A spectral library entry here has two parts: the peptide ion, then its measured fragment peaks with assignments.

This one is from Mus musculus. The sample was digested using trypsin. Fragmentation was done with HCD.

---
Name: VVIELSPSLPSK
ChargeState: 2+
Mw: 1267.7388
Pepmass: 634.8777
x: [120.081, 125.168, 129.102, 132.980, 136.076, 142.475, 147.113, 152.406, 168.187, 171.076, 171.149, 173.443, 199.144, 205.218, 209.033, 218.151, 219.080, 243.135, 320.124, 331.197, 404.214, 478.649, 479.200, 517.301, 533.312, 628.369, 652.335, 662.355, 715.401, 732.108, 756.380, 791.392, 822.443, 828.487, 854.428, 957.527, 1021.453, 1070.617]
rel: [613, 90, 209, 89, 82, 111, 206, 93, 111, 494, 434, 999, 269, 109, 123, 237, 406, 250, 195, 336, 365, 140, 142, 240, 143, 363, 128, 180, 315, 162, 228, 215, 154, 306, 163, 370, 437, 359]
label: [null, null, "y1-H2O+", null, null, null, "y1+", null, null, null, "a2+", null, "b2+", null, null, null, null, null, null, "y3+", null, null, null, null, null, "y6+", null, null, "y7+", null, null, null, null, "y8+", null, "y9+", null, "y10+"]
Assignment confidence: 99%

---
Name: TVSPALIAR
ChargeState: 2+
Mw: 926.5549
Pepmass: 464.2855
x: [120.080, 130.781, 136.075, 157.098, 160.042, 167.715, 172.289, 173.129, 173.441, 175.119, 178.053, 179.037, 191.856, 200.597, 201.123, 215.140, 246.157, 254.015, 256.129, 320.710, 359.241, 360.029, 361.028, 455.306, 455.380, 466.092, 472.325, 484.326, 543.364, 614.343, 640.417, 727.448, 881.041]
rel: [38, 41, 40, 46, 57, 50, 42, 806, 593, 94, 58, 48, 48, 47, 199, 62, 48, 55, 88, 172, 72, 63, 187, 52, 59, 59, 172, 98, 305, 66, 470, 999, 68]
label: [null, null, null, null, null, null, null, "a2+", null, "y1+", null, null, null, null, "b2+", null, "y2+", null, "internal SPA", "y6++", "y3+", null, null, null, null, null, "y4+", null, "y5+", null, "y6+", "y7+", null]
Assignment confidence: 99%